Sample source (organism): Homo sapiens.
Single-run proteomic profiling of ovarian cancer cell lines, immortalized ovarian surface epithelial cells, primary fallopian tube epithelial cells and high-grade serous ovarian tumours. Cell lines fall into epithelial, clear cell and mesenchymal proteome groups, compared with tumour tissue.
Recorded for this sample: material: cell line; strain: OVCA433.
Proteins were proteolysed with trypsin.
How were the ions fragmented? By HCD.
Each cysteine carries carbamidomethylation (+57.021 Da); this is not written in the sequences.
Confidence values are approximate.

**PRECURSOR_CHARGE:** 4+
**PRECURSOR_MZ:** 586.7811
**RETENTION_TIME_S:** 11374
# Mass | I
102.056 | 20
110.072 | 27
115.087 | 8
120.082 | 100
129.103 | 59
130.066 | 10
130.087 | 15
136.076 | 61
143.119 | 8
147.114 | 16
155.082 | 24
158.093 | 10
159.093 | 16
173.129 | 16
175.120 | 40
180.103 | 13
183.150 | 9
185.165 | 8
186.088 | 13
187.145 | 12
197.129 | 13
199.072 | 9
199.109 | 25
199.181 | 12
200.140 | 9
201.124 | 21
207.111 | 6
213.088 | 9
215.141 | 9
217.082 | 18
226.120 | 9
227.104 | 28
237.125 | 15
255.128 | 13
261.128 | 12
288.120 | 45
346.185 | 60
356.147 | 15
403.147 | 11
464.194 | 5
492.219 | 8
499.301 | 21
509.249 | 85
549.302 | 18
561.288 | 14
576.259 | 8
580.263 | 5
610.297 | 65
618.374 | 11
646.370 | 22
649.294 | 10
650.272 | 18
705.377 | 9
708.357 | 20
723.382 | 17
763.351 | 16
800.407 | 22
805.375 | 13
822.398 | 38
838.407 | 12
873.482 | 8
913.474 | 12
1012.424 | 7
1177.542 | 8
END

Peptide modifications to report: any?
No, none to report.

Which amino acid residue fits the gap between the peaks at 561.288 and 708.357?
The observed gap, 147.069, agrees with the residue mass of phenylalanine (F), 147.068.

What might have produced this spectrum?
1) KPGMFFNPEESELDLTYGNR: almost certain, 99%

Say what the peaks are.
[(102.06, "E immonium"), (120.08, "F immonium"), (136.08, "Y immonium"), (155.08, "PG internal"), (158.09, "y1-NH3"), (175.12, "y1"), (187.15, "LT-CO internal"), (197.13, "LT-H2O internal"), (199.07, "ES-H2O internal"), (199.11, "PE-CO internal"), (215.14, "LT internal"), (217.08, "ES internal"), (227.10, "PE internal"), (255.13, "y4 2+"), (346.19, "y3"), (356.15, "PEE internal"), (492.22, "y4-NH3"), (509.25, "y4"), (561.29, "b5"), (580.26, "b10-H2O 2+"), (610.30, "y5"), (705.38, "y6-H2O"), (708.36, "b6"), (723.38, "y6"), (805.38, "b7-NH3"), (822.40, "b7"), (838.41, "y7"), (1177.54, "b10")]

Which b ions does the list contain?
b5, b6, b7 and b10.

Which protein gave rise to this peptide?
Glucose-6-phosphate 1-dehydrogenase (G6PD, P11413), residues 408 to 427.

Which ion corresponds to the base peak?
That peak, m/z 120.082, is F immonium: the immonium ion of phenylalanine.

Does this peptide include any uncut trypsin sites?
Missed sites: 0.